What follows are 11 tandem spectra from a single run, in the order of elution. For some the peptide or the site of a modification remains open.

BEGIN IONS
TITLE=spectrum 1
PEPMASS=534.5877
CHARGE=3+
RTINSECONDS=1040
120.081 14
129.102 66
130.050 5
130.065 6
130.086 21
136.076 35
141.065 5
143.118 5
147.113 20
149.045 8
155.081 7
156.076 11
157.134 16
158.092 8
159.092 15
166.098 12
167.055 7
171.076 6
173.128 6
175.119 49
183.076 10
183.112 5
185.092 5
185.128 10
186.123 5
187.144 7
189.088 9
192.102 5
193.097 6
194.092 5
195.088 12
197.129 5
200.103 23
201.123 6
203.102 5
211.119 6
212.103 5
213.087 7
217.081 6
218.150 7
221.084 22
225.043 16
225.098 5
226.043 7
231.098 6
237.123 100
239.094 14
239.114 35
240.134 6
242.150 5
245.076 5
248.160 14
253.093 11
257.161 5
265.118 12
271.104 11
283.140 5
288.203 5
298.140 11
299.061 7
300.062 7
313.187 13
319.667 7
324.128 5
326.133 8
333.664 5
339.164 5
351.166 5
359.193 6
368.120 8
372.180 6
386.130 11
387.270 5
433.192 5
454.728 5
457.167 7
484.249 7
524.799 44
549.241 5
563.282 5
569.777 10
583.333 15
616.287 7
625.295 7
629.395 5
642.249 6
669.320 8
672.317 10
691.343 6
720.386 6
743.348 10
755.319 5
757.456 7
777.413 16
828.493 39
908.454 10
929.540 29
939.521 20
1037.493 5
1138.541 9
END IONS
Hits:
* TYAQTEMGHGTHLR, probability 0.99
Bonds covered: 9 of 13
Peptide ends: one end was not made by the enzyme
Assignments:
136.08  imm(Y)
158.09  y1-NH3+
175.12  y1+
237.12  a2+
265.12  b2+
288.20  y2+
433.19  internal-HGTH
454.73  y8++
569.78  y10++
583.33  y5+
625.30  y11-NH3++
669.32  y12++
720.39  y6+
777.41  y7+
908.45  y8+
1037.49  y9+
1138.54  y10+

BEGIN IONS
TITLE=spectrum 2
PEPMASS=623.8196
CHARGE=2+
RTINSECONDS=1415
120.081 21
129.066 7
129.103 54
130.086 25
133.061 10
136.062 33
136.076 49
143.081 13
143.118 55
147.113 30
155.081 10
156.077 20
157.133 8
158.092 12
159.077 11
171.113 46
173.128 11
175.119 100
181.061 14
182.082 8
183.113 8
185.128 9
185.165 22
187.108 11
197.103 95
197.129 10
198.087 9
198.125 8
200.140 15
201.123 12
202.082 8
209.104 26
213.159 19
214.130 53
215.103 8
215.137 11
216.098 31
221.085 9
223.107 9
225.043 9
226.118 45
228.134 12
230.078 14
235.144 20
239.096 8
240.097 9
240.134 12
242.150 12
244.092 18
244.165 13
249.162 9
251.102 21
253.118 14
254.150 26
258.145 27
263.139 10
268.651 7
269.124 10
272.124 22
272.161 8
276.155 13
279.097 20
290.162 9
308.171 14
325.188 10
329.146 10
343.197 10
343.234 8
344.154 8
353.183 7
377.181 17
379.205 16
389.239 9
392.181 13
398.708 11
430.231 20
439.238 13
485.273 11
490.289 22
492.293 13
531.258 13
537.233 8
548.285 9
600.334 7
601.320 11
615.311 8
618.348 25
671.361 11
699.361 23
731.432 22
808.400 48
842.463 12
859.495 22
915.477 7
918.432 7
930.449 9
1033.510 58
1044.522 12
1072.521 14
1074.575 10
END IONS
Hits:
* GRPQPYPFER, probability 0.99
Bonds covered: 6 of 9
Peptide ends: one end was not made by the enzyme
Assignments:
120.08  imm(F)
136.08  imm(Y)
158.09  y1-NH3+
175.12  y1+
197.10  b2-NH3+
214.13  b2+
268.65  b5++
398.71  b7++
439.24  b4+
531.26  y4-NH3+
537.23  internal-YPFE
548.29  y4+
615.31  precursor-NH3++
671.36  a6+
699.36  b6+
808.40  y6+
1033.51  y8+
1044.52  a9+
1072.52  b9+

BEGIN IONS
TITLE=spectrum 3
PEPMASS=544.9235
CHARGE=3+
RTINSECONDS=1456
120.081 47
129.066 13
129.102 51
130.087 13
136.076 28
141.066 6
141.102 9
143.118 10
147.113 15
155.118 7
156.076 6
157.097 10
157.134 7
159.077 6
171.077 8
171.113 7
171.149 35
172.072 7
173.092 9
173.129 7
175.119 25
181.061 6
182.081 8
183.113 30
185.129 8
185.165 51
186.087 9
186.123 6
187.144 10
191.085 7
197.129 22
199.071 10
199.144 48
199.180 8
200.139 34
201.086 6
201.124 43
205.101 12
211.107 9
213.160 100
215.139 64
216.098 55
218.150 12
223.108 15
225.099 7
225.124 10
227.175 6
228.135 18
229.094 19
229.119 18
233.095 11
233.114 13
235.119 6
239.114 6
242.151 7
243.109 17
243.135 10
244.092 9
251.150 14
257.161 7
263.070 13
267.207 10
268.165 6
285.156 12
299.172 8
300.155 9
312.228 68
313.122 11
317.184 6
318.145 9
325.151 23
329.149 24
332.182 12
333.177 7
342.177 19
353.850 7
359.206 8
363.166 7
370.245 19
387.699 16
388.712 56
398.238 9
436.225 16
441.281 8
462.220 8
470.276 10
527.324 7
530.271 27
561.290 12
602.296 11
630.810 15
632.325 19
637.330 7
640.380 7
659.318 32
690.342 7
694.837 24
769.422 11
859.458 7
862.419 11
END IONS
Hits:
* M[+15.9949]DSTANEVEAVKVHS, probability 0.70
Assignments:
199.07  b2-CH4SO+
225.10  y2-H2O+
243.11  y2+
263.07  b2+
342.18  y3+
470.28  y4+
640.38  y6+
769.42  y7+

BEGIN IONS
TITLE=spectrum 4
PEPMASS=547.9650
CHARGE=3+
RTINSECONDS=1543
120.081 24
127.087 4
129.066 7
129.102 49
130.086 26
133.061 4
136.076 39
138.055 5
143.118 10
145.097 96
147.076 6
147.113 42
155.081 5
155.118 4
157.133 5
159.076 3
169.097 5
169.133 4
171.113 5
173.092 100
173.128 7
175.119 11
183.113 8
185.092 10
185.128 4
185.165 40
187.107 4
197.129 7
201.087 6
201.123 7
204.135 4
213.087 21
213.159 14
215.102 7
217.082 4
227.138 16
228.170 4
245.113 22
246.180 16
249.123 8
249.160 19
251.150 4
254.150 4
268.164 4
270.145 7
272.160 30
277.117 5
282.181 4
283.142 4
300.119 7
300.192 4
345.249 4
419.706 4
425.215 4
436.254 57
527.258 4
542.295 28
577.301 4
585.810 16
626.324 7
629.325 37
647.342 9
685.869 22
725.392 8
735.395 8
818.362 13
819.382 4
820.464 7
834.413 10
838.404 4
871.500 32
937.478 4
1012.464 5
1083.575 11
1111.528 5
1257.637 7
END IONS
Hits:
* TAVISSPDPSRGEVVK, probability 0.99
Bonds covered: 9 of 15
Peptide ends: one end was not made by the enzyme
Assignments:
129.10  y1-H2O+
130.09  y1-NH3+
143.12  internal-AV-CO
145.10  a2+
147.11  y1+
155.08  b2-H2O+
171.11  internal-AV
173.09  b2+
173.13  y3++
183.11  internal-IS-H2O
185.09  internal-SP
185.17  internal-VI-CO
201.12  internal-IS
213.09  internal-PD
213.16  internal-VI
228.17  y2-H2O+
246.18  y2+
254.15  b3-H2O+
272.16  b3+
282.18  internal-VIS-H2O
300.12  internal-SPD
300.19  internal-VIS
345.25  y3+
436.25  y8++
527.26  internal-PSRGE
542.30  y10++
577.30  y11-NH3++
585.81  y11++
626.32  internal-PSRGEV
629.33  y12++
685.87  y13++
735.40  y14++
871.50  y8+
1083.58  y10+
1257.64  y12+

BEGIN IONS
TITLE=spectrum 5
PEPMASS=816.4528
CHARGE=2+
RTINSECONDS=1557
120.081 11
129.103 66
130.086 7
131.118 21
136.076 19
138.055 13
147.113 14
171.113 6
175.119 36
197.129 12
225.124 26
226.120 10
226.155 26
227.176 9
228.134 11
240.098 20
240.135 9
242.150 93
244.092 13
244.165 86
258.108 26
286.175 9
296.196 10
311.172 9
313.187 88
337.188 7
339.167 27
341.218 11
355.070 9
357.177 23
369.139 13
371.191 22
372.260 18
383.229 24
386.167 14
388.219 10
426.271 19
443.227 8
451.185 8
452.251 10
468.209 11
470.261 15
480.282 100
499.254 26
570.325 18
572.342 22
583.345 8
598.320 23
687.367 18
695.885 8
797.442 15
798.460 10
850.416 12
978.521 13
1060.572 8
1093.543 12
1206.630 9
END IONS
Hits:
* IQALLDKYN[+0.9840]AEKPK, probability 0.99
Bonds covered: 10 of 13
Assignments:
129.10  y1-H2O+
130.09  y1-NH3+
136.08  imm(Y)
147.11  y1+
225.12  b2-NH3+
226.16  y2-H2O+
227.18  internal-LL
242.15  b2+
244.17  y2+
313.19  b3+
372.26  y3+
383.23  b7-NH3++
426.27  b4+
572.34  y5+
687.37  y6+
695.89  y12++
978.52  y8+
1060.57  b9+
1093.54  y9+
1206.63  y10+

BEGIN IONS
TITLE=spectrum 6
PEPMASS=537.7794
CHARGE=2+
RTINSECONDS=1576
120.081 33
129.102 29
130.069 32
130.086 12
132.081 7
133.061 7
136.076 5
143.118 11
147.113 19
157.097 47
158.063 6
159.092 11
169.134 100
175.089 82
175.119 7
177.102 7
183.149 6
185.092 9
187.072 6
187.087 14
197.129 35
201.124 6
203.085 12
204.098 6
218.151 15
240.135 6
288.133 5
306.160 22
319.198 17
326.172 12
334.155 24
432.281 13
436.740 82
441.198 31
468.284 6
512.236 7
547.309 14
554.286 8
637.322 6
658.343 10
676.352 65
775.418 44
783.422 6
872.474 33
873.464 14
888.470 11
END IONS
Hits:
* MAPVEDITAK, probability 0.99
Bonds covered: 8 of 9
Peptide ends: one end was not made by the enzyme
Assignments:
129.10  y1-H2O+
130.09  y1-NH3+
147.11  y1+
169.13  internal-PV-CO
175.09  a2+
197.13  internal-PV
201.12  y2-NH3+
203.09  b2+
218.15  y2+
319.20  y3+
326.17  internal-PVE
432.28  y4+
436.74  y8++
441.20  internal-PVED
547.31  y5+
554.29  internal-PVEDI
658.34  y6-H2O+
676.35  y6+
775.42  y7+
872.47  y8+

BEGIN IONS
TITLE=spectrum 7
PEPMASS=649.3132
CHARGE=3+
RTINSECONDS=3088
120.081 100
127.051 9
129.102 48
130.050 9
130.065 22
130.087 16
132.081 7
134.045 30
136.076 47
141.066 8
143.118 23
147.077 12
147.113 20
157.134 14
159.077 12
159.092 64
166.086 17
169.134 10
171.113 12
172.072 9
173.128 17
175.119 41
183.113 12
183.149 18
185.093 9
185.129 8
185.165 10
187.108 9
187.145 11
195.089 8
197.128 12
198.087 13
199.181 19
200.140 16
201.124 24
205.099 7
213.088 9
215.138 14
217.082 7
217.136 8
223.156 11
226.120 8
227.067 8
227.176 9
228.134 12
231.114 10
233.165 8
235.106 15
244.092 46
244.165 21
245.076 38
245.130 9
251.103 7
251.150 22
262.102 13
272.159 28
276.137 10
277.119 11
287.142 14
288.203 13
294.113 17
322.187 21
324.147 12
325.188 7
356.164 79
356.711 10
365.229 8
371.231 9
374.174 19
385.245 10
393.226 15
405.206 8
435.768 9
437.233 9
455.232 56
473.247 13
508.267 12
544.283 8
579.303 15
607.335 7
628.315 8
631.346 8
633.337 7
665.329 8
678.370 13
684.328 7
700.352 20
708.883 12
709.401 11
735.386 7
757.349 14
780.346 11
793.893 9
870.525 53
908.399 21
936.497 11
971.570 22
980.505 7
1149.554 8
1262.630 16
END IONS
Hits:
* GNWGHLDQVAALHWVQD, probability 0.99
Bonds covered: 8 of 16
Peptide ends: one end was not made by the enzyme
Assignments:
134.05  y1+
159.09  imm(W)
172.07  b2+
244.09  y2-H2O+
245.08  y2-NH3+
262.10  y2+
700.35  b13++
780.35  b7+
908.40  b8+
1149.55  b11+
1262.63  b12+

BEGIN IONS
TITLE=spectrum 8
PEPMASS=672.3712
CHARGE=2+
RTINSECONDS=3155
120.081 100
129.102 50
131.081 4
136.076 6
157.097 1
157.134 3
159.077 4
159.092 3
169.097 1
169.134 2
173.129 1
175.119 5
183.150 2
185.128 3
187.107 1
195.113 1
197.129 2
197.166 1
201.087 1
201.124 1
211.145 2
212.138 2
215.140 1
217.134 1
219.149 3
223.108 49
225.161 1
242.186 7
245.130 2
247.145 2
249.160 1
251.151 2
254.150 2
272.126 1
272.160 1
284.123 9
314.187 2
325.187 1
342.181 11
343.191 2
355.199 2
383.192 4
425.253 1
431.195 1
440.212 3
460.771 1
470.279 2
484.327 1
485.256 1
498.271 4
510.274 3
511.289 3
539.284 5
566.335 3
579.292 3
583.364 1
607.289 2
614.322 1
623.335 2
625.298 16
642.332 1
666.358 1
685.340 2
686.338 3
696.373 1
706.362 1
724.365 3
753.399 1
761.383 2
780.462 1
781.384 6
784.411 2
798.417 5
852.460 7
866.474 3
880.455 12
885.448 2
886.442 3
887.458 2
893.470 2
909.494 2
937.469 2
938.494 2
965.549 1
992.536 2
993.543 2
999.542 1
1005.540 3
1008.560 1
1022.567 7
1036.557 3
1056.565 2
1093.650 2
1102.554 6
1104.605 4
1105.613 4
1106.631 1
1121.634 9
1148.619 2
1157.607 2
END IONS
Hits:
* LKPPFPADVGVFG, probability 0.98
Bonds covered: 6 of 12
Peptide ends: one end was not made by the enzyme
Assignments:
120.08  imm(F)
129.10  internal-VG-CO
157.10  internal-VG
169.10  internal-PA
195.11  internal-PP
217.13  internal-PF-CO
219.15  internal-VF-CO
223.11  y2+
225.16  b2-NH3+
242.19  b2+
245.13  internal-PF
247.15  internal-VF
272.13  internal-DVG
284.12  internal-PAD
342.18  internal-PPF
383.19  internal-PADV
431.20  internal-FPAD
440.21  internal-PADVG
470.28  internal-KPPF
510.27  internal-PPFPA
539.28  internal-PADVGV
566.34  b5-NH3+
583.36  b5+
625.30  internal-PPFPAD
761.38  y8+
866.47  b8+
965.55  b9+
1005.54  b10-NH3+
1022.57  b10+
1102.55  y11+
1104.61  b11-NH3+
1105.61  b11-NH3+ isotope
1121.63  b11+

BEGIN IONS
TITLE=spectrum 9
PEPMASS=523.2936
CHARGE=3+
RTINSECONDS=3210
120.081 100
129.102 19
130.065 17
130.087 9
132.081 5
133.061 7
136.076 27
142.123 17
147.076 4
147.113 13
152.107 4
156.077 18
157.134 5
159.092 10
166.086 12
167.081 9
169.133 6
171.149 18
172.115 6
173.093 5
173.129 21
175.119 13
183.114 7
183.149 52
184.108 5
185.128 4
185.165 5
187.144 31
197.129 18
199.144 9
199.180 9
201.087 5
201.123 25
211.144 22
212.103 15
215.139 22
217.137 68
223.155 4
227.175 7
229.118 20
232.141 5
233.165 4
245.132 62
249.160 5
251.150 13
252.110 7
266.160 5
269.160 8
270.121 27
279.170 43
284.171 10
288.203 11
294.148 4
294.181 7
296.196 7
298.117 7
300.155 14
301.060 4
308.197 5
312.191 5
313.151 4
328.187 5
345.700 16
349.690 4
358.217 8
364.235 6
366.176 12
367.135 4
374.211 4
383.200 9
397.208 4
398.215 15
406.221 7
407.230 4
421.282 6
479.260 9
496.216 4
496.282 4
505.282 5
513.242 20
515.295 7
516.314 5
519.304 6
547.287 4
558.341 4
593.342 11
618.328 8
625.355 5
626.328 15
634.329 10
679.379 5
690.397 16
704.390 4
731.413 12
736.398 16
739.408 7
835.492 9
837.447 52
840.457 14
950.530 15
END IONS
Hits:
* KGDFVALFPPLIHN, probability 0.99
Bonds covered: 9 of 13
Peptide ends: one end was not made by the enzyme
Assignments:
120.08  imm(F)
133.06  y1+
252.11  y2-H2O+
270.12  y2+
308.20  internal-PPL
345.70  y6++
364.24  internal-LIH
366.18  y3-NH3+
383.20  y3+
421.28  internal-PPLI
479.26  y4-NH3+
496.28  y4+
547.29  b5+
558.34  internal-PPLIH
593.34  y5+
618.33  b6+
690.40  y6+
731.41  b7+
837.45  y7+
950.53  y8+

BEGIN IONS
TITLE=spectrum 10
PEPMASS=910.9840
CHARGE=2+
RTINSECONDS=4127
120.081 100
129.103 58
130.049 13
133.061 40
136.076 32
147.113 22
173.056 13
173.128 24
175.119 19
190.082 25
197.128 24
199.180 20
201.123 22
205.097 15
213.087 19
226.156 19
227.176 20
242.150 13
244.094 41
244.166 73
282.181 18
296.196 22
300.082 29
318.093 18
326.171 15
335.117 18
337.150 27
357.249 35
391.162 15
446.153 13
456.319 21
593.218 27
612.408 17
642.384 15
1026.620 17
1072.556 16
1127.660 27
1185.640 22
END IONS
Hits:
* KDNTSM[+15.9949]STVIDGVVLPK as its M+1 isotope, probability 0.90
Bonds covered: 6 of 16
Assignments:
129.10  y1-H2O+
147.11  y1+
226.16  y2-H2O+
244.17  y2+
357.25  y3+
456.32  y4+
612.41  y6+
1127.66  y11+

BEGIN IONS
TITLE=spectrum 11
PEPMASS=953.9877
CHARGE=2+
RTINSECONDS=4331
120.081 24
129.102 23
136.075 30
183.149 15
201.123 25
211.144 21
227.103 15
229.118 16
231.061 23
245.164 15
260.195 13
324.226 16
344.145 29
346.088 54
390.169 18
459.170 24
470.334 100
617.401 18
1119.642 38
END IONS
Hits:
* DDDLDLTPEYLFPLLK, probability 0.90
Bonds covered: 7 of 15
Peptide ends: one end was not made by the enzyme
Assignments:
120.08  imm(F)
129.10  y1-H2O+
136.08  imm(Y)
183.15  internal-PL-CO
201.12  internal-DL-CO
211.14  internal-PL
227.10  internal-PE
229.12  internal-DL
231.06  b2+
260.20  y2+
324.23  internal-PLL
344.15  internal-DDL
346.09  b3+
390.17  internal-PEY
459.17  b4+
470.33  y4+
617.40  y5+
1119.64  y9+

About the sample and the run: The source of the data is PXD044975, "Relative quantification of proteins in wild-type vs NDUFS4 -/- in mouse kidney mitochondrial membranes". Organism: Mus musculus. Peptides were generated by digestion with trypsin. Instrument = Q Exactive HF; fragmentation = HCD.